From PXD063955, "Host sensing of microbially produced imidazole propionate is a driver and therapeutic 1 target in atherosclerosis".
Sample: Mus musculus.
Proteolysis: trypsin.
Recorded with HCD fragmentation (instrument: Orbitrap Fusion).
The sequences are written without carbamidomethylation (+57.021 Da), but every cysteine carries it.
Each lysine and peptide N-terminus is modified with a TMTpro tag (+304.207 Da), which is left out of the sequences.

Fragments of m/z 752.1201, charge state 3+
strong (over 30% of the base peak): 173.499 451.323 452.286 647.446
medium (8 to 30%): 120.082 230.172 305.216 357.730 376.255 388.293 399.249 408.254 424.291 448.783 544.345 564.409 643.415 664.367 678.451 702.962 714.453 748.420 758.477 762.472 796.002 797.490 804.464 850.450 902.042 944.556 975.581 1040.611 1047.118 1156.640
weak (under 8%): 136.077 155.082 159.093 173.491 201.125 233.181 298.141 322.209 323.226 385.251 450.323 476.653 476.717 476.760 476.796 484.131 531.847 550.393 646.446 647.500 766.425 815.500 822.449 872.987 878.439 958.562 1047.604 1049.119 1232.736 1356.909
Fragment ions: 120.082 (immonium F), 159.093 (immonium W), 305.216 (tag ion), 424.291 (a1), 451.323 (y1), 452.286 (b1), 550.393 (y2), 647.446 (y3), 664.367 (b3), 702.962 (y7^2), 758.477 (internal PIKD), 762.472 (y4), 796.002 (y8^2), 804.464 (b8^2), 822.449 (a4), 850.450 (b4), 902.042 (y10^2)
Proposed peptide: FPDWPIKDPVK (very strong)
Elemental formula: C90[13C]21H171N17[15N]6O25 | Calculated mass: 2253.3343 Da | Precursor mass error: +1.8 ppm | Intensity explained: 41% | Backbone bonds with an ion: 7 of 10 | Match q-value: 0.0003 | Source protein: DnaJ heat shock protein family (Hsp40) member C13 (Dnajc13, D4AFX7) | Position in protein: 1272-1282 | Organism: Mus musculus | Measured neutral mass: 2253.338 Da | Order taken from the database: P2-D3, P5-K7